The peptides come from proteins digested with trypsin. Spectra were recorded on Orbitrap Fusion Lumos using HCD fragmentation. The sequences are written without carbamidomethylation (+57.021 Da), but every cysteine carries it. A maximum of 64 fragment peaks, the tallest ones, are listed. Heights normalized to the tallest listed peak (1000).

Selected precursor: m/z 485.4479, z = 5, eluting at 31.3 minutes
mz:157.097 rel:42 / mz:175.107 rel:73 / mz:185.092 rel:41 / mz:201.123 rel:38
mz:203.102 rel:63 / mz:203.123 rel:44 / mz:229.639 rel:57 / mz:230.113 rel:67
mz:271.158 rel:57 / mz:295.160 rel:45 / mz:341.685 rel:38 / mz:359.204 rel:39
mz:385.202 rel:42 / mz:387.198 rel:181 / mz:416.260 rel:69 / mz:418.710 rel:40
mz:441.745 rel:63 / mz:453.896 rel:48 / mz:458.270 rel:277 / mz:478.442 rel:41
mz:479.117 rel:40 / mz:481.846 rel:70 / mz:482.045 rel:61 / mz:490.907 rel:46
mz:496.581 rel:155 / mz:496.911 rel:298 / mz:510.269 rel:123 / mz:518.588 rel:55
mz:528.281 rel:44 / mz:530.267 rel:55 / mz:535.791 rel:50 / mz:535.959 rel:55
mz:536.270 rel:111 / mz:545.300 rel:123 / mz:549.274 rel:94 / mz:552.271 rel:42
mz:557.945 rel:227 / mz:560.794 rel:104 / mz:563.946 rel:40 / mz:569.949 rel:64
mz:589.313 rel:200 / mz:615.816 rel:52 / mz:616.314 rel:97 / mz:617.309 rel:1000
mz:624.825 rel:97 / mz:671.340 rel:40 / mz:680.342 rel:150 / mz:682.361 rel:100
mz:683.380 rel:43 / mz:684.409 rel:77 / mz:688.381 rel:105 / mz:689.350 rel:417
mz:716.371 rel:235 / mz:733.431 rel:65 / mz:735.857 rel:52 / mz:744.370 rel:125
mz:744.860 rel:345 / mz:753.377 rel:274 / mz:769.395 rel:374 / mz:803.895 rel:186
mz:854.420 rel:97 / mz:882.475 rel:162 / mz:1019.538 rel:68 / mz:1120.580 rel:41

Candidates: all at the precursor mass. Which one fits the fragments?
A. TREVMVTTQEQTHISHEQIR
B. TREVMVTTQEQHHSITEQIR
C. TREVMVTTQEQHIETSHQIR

A (TREVMVTTQEQTHISHEQIR). Matched b and y ions by option: 23 for A, 14 for B and 14 for C.

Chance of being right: 0.99
Labelled peaks:
* 175.107 = int. TT-CO
* 185.092 = int. TT-H2O
* 201.123 = int. VT
* 203.102 = int. TT
* 230.113 = int. TQ
* 341.685 = y5++
* 359.204 = a3+
* 385.202 = y6++
* 387.198 = b3+
* 416.260 = y3+
* 441.745 = y7++
* 481.846 = precursor-H2O^5
* 482.045 = precursor-NH3^5
* 510.269 = y8++
* 528.281 = y4-NH3+
* 536.270 = y13+++
* 545.300 = y4+
* 552.271 = b14+++
* 560.794 = y9++
* 569.949 = y14+++
* 589.313 = a5+
* 615.816 = y10-H2O++
* 616.314 = y10-NH3++
* 617.309 = b5+
* 624.825 = y10++
* 680.342 = y11-H2O++
* 682.361 = y5+
* 688.381 = a6+
* 689.350 = y11++
* 716.371 = b6+
* 744.370 = y12-H2O++
* 744.860 = y12-NH3++
* 753.377 = y12++
* 769.395 = y6+
* 803.895 = y13++
* 854.420 = y14++
* 882.475 = y7+
* 1019.538 = y8+
* 1120.580 = y9+